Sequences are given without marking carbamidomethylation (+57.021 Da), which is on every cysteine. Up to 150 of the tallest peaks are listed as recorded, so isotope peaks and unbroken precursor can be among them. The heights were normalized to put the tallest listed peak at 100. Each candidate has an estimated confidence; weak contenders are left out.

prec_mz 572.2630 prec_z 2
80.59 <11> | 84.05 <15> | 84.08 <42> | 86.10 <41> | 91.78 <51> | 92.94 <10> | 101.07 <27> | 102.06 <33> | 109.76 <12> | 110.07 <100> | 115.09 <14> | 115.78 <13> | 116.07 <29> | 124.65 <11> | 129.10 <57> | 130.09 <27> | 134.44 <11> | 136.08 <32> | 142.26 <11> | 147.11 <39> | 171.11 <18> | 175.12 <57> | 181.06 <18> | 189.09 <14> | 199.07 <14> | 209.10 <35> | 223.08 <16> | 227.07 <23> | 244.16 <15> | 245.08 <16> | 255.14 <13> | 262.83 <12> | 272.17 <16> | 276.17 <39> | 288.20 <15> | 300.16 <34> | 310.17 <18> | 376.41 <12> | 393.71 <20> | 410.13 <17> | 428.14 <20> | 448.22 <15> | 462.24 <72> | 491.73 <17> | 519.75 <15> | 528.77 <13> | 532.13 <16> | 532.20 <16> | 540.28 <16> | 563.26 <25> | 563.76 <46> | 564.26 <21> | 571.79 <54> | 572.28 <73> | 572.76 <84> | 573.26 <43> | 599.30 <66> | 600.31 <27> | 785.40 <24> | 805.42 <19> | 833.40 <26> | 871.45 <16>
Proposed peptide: EDNSVHWTR
Probability correct: 0.99
Mods: none
Formula: C48H70N16O17
Bonds covered: 6 of 8
From protein: Alpha-2-macroglobulin-P (A2m, Q6GQT1)
Protein positions: 1177-1185
Organism: Mus musculus
Peak assignments: 84.05 is Imm-E-H2O, 102.06 is a1, 110.07 is Imm-H, 175.12 is y1, 227.07 is b2-H2O, 245.08 is b2, 276.17 is y2, 300.16 is y4++, 428.14 is b4-H2O, 462.24 is y3, 563.26 is prec-H2O++, 599.30 is y4, 600.31 is y4 iso1, 785.40 is y6

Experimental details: Organism: Mus musculus. Conditions of this sample: material: retina; genotype: Pde6b rd10 homozygous; health: retinitis pigmentosa model; time: postnatal day 38; setting: dark rearing to postnatal day 28, then cyclic light rearing for 9 days; sex: female. Digestion was done with trypsin. These are HCD spectra acquired on Q Exactive.